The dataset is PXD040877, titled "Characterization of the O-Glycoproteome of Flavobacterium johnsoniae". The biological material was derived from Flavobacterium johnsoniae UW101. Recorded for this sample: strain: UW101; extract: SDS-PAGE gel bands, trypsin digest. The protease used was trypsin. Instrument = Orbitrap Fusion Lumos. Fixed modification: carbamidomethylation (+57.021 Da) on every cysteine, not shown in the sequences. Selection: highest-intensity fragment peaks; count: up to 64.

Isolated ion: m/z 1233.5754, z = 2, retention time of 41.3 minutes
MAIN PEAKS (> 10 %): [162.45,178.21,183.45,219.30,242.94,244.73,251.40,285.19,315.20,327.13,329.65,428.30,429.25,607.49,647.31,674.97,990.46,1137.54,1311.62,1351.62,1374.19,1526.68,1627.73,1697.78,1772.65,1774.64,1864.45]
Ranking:
1) AAGLGDQGVATSSDVFSQQW(diox)NPAK | about even, 40%
Observed mass: 2465.136 Da
What each peak is: 1697.78: y15, 990.46: y8, 315.20: y3, 1137.54: y9, 1351.62: y11, 1311.62: b15-H2O, 647.31: y5, 429.25: y4